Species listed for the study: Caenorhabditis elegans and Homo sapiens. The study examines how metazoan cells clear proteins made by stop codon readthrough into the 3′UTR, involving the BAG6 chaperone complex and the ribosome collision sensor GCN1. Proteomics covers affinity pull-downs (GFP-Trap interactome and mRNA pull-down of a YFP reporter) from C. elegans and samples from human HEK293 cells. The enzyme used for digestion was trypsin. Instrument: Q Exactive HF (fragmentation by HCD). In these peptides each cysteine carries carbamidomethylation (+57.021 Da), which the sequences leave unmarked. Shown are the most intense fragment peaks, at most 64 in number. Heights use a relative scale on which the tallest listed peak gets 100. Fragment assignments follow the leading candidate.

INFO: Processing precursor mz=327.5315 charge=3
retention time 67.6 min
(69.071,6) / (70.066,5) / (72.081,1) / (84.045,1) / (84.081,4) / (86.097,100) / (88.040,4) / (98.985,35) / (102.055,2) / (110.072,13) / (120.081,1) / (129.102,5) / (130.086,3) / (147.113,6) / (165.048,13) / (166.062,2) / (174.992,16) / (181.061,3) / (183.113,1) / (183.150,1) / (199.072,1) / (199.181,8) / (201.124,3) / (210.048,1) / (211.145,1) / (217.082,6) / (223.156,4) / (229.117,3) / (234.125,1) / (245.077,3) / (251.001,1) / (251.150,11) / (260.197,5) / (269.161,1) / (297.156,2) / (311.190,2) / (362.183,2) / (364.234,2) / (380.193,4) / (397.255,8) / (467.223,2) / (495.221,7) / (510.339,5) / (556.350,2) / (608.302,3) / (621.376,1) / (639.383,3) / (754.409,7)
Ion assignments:
* 147.113 = y1
* 260.197 = y2
* 397.255 = y3
* 510.339 = y4
* 639.383 = y5
* 754.409 = y6
* 129.102 = y1-H2O
* 130.086 = y1-NH3
* 621.376 = y5-H2O
* 311.190 = y5-H2O²⁺
* 199.181 = a2
* 201.124 = internal-ID-CO
* 217.082 = internal-DE-CO
* 223.156 = internal-IH-CO
* 229.117 = internal-ID
* 245.077 = internal-DE
* 251.150 = internal-IH
* 362.183 = internal-EIH-H2O
* 364.234 = internal-IHL
* 380.193 = internal-EIH
* 495.221 = internal-DEIH
* 84.045 = E-H2O immonium
* 84.081 = K-NH3 immonium
* 86.097 = L/I immonium
* 88.040 = D immonium
* 102.055 = E immonium
* 110.072 = H immonium
Best candidate: IIDEIHLK (prob. 0.98)
Modified residues: none; Protein: BAAT_C domain-containing protein (CELE_T05E7.1, O01862); Protein positions: 112-119; Stretches of unproven order: none